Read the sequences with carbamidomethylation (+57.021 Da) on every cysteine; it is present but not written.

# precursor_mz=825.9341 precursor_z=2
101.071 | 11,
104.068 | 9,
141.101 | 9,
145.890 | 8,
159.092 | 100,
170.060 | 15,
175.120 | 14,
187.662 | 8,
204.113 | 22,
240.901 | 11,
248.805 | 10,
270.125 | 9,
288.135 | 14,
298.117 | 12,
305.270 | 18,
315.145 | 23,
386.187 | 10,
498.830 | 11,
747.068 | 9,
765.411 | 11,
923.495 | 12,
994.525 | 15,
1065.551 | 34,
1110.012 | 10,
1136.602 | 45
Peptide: VTWQAAAGTFLTAGTR
Estimated confidence: 90%
Lower-ranked matches: none found
Modifications: none
Theoretical neutral mass: 1649.8526 Da
Error: +0.7 ppm
Bonds covered: 6 of 15
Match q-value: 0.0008
Species: Cupriavidus necator
Residues whose order the peaks leave open: V1-Q4, G8-T9, F10-T15
Marked peaks:
159.092  immonium W
1136.602  y12
1065.551  y11
315.145  WQ internal
994.525  y10
288.135  TW internal
175.120  y1
923.495  y9
765.411  y7
101.071  immonium Q

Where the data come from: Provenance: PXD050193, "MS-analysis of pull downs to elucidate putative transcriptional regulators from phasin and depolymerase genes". Sample from Cupriavidus necator H16. Experimental condition: strain: Re2058/pCB113 (derived from H16); material: promoter pull-down eluate from crude protein extract; medium: mineral salts medium with canola oil and urea; treatment: promoter DNA pull-down. Peptides were generated by digestion with trypsin. Measured on Q Exactive HF. These are deconvoluted peaks, so an ion of higher charge, the precursor included, can appear at its 1+ m/z.